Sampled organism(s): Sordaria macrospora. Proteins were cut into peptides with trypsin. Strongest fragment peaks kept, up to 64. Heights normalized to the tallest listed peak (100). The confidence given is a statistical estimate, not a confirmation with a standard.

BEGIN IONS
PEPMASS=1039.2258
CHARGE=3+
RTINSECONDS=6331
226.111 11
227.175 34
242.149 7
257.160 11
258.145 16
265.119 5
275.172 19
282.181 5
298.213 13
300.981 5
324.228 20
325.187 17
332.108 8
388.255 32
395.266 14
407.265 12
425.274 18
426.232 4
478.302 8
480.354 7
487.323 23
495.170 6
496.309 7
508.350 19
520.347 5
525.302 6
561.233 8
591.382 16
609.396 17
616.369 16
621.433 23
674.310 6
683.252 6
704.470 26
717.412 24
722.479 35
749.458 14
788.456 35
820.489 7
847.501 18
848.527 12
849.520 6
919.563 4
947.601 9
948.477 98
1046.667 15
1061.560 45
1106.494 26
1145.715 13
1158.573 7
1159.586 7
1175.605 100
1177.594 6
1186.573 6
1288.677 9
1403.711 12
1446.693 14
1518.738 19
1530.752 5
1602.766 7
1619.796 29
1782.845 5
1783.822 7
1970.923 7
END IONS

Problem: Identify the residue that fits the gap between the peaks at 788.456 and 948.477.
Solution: The gap comes to 160.021. The residue that fits is cysteine (C) with carbamidomethylation, residue mass 160.031.

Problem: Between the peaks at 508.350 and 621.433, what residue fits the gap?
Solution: The match is leucine or isoleucine (L/I): gap 113.083, residue mass 113.084.

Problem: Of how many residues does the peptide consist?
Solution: Number of residues: 28.

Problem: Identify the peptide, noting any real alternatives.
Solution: IIAPLLTPQVVSTYTDDINLC[Carbamidomethyl]ATEVIQK, probability 99%

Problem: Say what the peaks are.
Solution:
227.18,b_2
242.15,int(IQ)
257.16,y_2-H2O
258.15,y_2-NH3
265.12,int(TY)
275.17,y_2
282.18,int(IAP)
298.21,b_3
324.23,int(PLL)
325.19,int(PQV)
332.11,int(TDD)
388.26,y_3
395.27,b_4
425.27,int(PLLT)
426.23,int(TPQV)
480.35,a_5
487.32,y_4
495.17,int(YTDD)
508.35,b_5
616.37,y_5
621.43,b_6
704.47,b_7-H2O
717.41,y_6
722.48,b_7
788.46,y_7
947.60,b_9
948.48,y_8
1046.67,b_10
1061.56,y_9
1145.72,b_11
1158.57,y_10-NH3
1159.59,y_10-NH3 isotope
1175.61,y_10
1288.68,y_11
1403.71,y_12
1518.74,y_13
1602.77,y_14-NH3
1619.80,y_14
1782.85,y_15
1970.92,y_17